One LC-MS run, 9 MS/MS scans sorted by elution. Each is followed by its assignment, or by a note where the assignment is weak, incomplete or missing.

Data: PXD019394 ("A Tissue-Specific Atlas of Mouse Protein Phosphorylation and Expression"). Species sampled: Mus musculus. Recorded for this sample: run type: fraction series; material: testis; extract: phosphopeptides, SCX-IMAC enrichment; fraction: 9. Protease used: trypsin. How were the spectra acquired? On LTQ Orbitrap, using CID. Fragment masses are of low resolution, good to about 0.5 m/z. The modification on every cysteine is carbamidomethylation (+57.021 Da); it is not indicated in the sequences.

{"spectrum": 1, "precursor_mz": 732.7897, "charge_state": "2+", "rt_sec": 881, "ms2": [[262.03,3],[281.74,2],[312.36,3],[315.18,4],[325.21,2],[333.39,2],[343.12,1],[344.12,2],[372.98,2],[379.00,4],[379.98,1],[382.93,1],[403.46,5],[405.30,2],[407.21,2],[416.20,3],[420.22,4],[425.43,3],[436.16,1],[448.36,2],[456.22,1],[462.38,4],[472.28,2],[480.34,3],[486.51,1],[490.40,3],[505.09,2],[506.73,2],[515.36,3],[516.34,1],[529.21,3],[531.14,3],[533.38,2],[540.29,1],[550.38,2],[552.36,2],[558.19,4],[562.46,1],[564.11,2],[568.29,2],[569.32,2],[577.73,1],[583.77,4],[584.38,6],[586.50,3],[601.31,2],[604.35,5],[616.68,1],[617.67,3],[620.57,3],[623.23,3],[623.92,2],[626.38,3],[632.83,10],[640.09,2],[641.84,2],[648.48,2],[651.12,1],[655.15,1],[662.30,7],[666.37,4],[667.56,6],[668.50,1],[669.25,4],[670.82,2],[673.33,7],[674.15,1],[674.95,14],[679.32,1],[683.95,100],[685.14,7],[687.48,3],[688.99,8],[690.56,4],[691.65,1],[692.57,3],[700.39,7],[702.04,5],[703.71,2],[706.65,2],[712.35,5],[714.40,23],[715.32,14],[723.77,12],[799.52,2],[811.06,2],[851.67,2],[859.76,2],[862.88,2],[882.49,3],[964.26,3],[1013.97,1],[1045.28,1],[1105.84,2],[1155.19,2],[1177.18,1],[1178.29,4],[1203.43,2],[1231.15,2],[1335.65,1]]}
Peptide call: SLSDSES[Phospho]DDSKSK, probability 35% or SLSDS[Phospho]ESDDSKSK, probability 30% or SLSDSESDDS[Phospho]KSK, probability 15% or SLSDSESDDSKS[Phospho]K, probability 15%
The fragments leave the site open.
Protein match: Chromobox protein homolog 3 (Cbx3, P23198)
Fragment matches, taking the likeliest candidate: 490.40 -> b5, 632.83 -> y11^2, 662.30 -> y6-17, 683.95 -> prec-98^2, 688.99 -> y12^2, 723.77 -> prec-18^2, 1203.43 -> a11

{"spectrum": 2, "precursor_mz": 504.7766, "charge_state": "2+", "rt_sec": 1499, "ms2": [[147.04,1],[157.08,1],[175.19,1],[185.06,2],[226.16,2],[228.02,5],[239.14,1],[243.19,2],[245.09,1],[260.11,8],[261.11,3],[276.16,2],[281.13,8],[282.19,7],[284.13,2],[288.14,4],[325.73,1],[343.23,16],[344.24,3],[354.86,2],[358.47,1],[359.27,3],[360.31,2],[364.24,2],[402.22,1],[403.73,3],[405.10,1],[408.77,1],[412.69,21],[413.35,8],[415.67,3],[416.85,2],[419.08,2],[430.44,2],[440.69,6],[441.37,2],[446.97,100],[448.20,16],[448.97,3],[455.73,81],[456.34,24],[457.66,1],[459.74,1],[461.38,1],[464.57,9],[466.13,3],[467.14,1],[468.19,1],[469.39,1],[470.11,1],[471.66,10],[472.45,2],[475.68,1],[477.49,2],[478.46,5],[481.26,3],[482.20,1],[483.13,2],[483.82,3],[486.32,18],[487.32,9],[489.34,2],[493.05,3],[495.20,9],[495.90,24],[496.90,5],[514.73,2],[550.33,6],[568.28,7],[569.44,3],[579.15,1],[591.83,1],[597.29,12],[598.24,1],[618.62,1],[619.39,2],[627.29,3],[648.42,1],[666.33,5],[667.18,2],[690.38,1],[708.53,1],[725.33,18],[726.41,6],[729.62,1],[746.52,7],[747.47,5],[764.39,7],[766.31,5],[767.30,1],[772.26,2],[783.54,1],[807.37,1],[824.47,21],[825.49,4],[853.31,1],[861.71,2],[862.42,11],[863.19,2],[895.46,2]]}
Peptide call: LAVKSS[Phospho]PVK, probability 65% or LAVKS[Phospho]SPVK, probability 35%
The fragments leave the site open.
Protein match: DNA ligase 3 (Lig3, P97386)
Fragment matches, taking the likeliest candidate: 185.06 -> b2, 343.23 -> y3, 412.69 -> y7^2, 455.73 -> prec-98^2, 481.26 -> b5-18, 495.90 -> prec-18^2, 568.28 -> b6-98, 569.44 -> b6-98+i, 597.29 -> y5, 598.24 -> y5+i, 627.29 -> y6-98, 666.33 -> b6, 667.18 -> b6+i, 725.33 -> y6, 764.39 -> b8-98, 824.47 -> y7, 825.49 -> y7+i, 862.42 -> b8

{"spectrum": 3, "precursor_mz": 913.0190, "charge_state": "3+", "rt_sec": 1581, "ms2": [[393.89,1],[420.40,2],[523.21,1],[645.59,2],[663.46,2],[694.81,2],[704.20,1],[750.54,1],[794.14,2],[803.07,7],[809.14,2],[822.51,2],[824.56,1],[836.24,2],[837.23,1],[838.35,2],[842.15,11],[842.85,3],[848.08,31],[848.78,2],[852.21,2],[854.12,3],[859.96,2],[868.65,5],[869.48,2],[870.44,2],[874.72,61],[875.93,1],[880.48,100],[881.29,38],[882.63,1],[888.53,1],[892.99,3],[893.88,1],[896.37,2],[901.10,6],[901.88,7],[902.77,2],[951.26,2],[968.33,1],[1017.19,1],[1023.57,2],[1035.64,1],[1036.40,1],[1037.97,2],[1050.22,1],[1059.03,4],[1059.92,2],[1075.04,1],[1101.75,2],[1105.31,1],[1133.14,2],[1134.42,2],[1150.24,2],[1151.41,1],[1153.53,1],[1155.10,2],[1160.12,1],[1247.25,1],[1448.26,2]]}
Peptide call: [Gln->pyro-Glu]-QRGS[Phospho]ETDTDS[Phospho]EVHESASDKDSVSK, probability 40% or [Gln->pyro-Glu]-QRGS[Phospho]ETDT[Phospho]DSEVHESASDKDSVSK, probability 20% or [Gln->pyro-Glu]-QRGS[Phospho]ET[Phospho]DTDSEVHESASDKDSVSK, probability 15% or [Gln->pyro-Glu]-QRGSET[Phospho]DTDS[Phospho]EVHESASDKDSVSK, probability 5%
The fragments leave the site open.
Protein match: Protein PRRC2C (Prrc2c, Q3TLH4)
Fragment matches, taking the likeliest candidate: 794.14 -> y15-98^2, 842.85 -> y15^2, 880.48 -> prec-98^3, 1037.97 -> b18^2, 1059.03 -> y19^2, 1101.75 -> b19^2, 1448.26 -> b12

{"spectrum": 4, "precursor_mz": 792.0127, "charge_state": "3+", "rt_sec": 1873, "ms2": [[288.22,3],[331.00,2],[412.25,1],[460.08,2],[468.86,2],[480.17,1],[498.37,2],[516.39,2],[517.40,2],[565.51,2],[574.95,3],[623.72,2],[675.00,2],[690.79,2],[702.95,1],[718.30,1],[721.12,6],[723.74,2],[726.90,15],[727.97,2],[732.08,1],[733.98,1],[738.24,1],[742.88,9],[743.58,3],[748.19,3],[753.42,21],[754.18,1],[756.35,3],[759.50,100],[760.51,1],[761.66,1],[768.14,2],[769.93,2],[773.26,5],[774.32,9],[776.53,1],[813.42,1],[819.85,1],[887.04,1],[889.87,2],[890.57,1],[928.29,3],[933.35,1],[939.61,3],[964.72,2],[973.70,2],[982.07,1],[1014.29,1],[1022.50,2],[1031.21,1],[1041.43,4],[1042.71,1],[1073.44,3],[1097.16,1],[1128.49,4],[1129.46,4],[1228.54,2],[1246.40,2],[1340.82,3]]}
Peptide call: SPERTEEVLSPDGS[Phospho]PSKS[Phospho]PSK, probability 50% or SPERTEEVLSPDGSPS[Phospho]KS[Phospho]PSK, probability 30% or SPERTEEVLSPDGSPSKS[Phospho]PS[Phospho]K, probability 5%
The fragments leave the site open.
Protein match: Gamma-adducin (Add3, Q9QYB5)
Fragment matches, taking the likeliest candidate: 623.72 -> y11^2, 759.50 -> prec-98^3, 773.26 -> y14^2, 774.32 -> b14-17^2 or b14-18^2, 928.29 -> b8, 1041.43 -> b9, 1128.49 -> b10, 1246.40 -> y11

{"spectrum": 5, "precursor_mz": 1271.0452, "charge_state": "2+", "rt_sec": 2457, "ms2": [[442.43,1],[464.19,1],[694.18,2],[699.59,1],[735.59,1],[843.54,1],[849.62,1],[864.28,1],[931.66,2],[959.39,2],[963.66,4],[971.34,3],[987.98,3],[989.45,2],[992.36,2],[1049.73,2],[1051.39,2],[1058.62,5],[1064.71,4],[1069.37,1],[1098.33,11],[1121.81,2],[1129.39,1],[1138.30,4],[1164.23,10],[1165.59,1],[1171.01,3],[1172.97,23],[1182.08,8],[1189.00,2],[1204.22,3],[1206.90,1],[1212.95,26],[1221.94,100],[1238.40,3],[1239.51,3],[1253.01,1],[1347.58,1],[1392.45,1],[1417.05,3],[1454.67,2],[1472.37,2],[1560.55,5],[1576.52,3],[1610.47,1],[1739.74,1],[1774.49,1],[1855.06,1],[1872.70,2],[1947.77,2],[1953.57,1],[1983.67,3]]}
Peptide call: unknown

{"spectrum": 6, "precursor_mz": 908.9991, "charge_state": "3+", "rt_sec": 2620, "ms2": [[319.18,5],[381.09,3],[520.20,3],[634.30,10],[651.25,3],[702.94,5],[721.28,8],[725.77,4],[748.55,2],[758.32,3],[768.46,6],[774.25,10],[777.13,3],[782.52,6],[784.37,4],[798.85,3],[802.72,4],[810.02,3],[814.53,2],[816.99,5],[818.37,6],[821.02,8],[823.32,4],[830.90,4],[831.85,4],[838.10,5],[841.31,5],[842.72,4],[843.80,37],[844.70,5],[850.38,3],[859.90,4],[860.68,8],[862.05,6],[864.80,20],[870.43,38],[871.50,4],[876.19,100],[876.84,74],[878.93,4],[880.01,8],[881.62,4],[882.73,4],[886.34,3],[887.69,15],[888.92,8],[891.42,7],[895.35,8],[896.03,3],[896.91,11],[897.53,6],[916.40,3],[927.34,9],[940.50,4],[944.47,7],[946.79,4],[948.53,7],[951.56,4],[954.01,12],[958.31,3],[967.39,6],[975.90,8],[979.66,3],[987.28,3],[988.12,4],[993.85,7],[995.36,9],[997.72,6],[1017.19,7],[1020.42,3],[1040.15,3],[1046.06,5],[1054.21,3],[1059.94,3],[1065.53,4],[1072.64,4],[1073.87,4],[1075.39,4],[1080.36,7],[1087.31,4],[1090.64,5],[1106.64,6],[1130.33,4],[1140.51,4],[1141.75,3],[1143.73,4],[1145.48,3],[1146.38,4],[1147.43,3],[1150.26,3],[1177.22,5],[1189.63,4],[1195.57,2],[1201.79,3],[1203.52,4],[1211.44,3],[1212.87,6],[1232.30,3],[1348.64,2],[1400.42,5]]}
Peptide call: IHDLEDDLEMS[Phospho]SDAS[Phospho]DASGEEGSR, probability 45% or IHDLEDDLEMS[Phospho]S[Phospho]DASDASGEEGSR, probability 25% or IHDLEDDLEMSS[Phospho]DAS[Phospho]DASGEEGSR, probability 20% or IHDLEDDLEMS[Phospho]SDASDAS[Phospho]GEEGSR, probability 5%
The fragments leave the site open.
Protein match: General transcription factor IIF subunit 1 (Gtf2f1, Q3THK3)
Fragment matches, taking the likeliest candidate: 319.18 -> y3, 634.30 -> y6, 721.28 -> y7, 774.25 -> y15-98^2 or y8-18, 860.68 -> b15-98^2, 876.19 -> prec-98^3, 887.69 -> y16^2, 895.35 -> y17-98^2, 951.56 -> b8, 954.01 -> b17-98^2, 1080.36 -> b9, 1145.48 -> y11, 1211.44 -> b10

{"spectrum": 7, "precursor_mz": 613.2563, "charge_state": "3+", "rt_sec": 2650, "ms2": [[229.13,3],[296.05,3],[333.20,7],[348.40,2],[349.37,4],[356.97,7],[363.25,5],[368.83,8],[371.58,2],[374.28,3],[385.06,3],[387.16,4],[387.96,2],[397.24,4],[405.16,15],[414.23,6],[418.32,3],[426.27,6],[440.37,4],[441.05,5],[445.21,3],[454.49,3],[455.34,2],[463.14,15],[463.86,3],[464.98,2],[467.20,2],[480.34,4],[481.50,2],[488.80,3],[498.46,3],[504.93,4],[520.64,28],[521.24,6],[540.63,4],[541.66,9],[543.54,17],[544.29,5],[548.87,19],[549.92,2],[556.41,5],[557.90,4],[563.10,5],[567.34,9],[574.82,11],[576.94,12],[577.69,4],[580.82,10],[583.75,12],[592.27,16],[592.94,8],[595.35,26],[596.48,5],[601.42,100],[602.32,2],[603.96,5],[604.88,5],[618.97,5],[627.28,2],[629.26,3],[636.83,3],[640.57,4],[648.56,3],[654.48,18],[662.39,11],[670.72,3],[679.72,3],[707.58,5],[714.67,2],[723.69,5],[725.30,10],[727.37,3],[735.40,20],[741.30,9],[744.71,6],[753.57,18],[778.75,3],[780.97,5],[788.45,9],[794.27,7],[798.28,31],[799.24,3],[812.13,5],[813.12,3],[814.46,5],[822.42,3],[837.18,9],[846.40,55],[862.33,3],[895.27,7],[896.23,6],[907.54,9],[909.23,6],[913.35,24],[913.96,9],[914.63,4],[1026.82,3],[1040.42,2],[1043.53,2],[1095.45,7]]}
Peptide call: RGCS[Phospho]PSSLDGSSSFWK, probability 85% or RGCSPS[Phospho]SLDGSSSFWK, probability 10%
The fragments leave the site open.
Calculated monoisotopic mass: 1836.7502 Da; Protein match: Protein TASOR 2 (Tasor2, Q5DTT3); Residues whose order the peaks leave open: R1-S6, S7-L8
Fragment matches, taking the likeliest candidate: 333.20 -> y2, 414.23 -> b8-98^2, 463.14 -> b8^2 or y3-17, 480.34 -> y3, 520.64 -> b9^2, 543.54 -> b11-98^2, 567.34 -> y4, 580.82 -> prec-98^3, 583.75 -> b11-18^2, 654.48 -> y5, 725.30 -> b6, 741.30 -> y6, 753.57 -> b14^2, 798.28 -> y7, 799.24 -> y7+i, 837.18 -> b15-18^2, 846.40 -> b15^2, 913.35 -> y8, 1040.42 -> b9

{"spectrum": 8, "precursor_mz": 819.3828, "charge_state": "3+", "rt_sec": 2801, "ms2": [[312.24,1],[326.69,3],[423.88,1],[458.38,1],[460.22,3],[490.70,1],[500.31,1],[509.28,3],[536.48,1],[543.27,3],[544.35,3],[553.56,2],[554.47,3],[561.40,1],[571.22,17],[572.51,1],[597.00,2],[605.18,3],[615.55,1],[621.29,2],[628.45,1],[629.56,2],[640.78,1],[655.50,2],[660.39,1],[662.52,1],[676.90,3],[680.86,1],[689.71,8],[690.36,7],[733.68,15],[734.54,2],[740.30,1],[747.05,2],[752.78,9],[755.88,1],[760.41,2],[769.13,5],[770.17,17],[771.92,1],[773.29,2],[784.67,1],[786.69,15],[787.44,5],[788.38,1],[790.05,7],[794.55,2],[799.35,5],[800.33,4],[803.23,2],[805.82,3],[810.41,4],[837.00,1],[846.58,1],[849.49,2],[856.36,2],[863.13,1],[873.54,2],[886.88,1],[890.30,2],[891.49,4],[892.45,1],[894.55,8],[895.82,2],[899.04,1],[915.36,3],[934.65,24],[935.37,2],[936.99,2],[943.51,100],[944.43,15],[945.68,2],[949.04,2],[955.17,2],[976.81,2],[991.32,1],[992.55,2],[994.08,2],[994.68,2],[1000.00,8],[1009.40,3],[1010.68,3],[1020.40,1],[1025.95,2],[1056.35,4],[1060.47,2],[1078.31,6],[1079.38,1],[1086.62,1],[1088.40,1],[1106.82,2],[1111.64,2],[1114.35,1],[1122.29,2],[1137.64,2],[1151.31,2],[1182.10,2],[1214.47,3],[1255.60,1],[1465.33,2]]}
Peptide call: AEEQLPPLLSPPS[Phospho]PST[Phospho]PHSRR, probability 55% or AEEQLPPLLSPPS[Phospho]PS[Phospho]TPHSRR, probability 30% or AEEQLPPLLSPPS[Phospho]PSTPHS[Phospho]RR, probability 10%
The fragments leave the site open.
Fragment matches, taking the likeliest candidate: 326.69 -> y5^2, 509.28 -> y8^2, 571.22 -> b5, 689.71 -> y11^2, 733.68 -> y12^2, 752.78 -> y19^3, 769.13 -> b14^2, 786.69 -> prec-98^3, 934.65 -> y16-18^2, 943.51 -> y16^2, 1000.00 -> y17^2

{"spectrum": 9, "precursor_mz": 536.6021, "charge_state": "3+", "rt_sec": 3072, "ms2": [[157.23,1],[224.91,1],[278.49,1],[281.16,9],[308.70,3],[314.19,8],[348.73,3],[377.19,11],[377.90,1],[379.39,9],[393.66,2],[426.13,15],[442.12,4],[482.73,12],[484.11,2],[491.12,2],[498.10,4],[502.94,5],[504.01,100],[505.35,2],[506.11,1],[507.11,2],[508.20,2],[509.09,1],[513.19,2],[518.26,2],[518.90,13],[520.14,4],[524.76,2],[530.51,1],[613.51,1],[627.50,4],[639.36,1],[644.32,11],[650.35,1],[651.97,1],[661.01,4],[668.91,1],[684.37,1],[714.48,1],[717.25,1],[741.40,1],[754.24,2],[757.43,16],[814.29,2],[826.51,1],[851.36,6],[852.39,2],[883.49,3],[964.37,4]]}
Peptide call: DRSWVIGS[Phospho]PEILR, probability 99%
Calculated monoisotopic mass: 1606.7869 Da; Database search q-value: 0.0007; Protein match: Microtubule-associated serine/threonine-protein kinase 2 (Mast2, Q60592); Residues whose order the peaks leave open: D1-V5, G7-S8, P9-I11, L12-R13
Fragment matches: 314.19 -> y5^2, 348.73 -> y6-98^2, 377.19 -> y7-98^2, 379.39 -> b6^2, 426.13 -> y7^2, 442.12 -> b8-98^2, 504.01 -> prec-98^3, 627.50 -> y5, 644.32 -> b5, 661.01 -> b11^2, 757.43 -> b6, 851.36 -> y7, 852.39 -> y7+i, 883.49 -> b8-98